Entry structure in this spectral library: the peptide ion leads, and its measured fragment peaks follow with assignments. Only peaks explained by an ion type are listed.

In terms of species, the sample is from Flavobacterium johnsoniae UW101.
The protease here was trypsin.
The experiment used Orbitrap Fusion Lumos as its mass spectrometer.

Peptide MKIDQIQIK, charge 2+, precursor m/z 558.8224
129.101 (100%) (y1-18) / 130.085 (4%) (y1-17) / 147.112 (9%) (y1) / 242.185 (2%) (y2-18) / 243.115 (2%) (b2-17) / 260.141 (12%) (b2)
260.196 (4%) (y2) / 355.214 (3%) (b3-18) / 357.175 (12%) (int(IDQ)) / 370.243 (4%) (y3-18) / 371.227 (5%) (y3-17) / 373.225 (8%) (b3)
388.254 (5%) (y3) / 470.259 (5%) (int(IDQI)) / 484.791 (3%) (y8-17^2) / 485.234 (4%) (int(DQIQ)) / 488.252 (2%) (b4) / 493.304 (9%) (y8^2)
501.338 (4%) (y4) / 629.395 (8%) (y5) / 744.422 (24%) (y6) / 857.506 (37%) (y7) / 985.599 (6%) (y8)
ID confidence: 0.99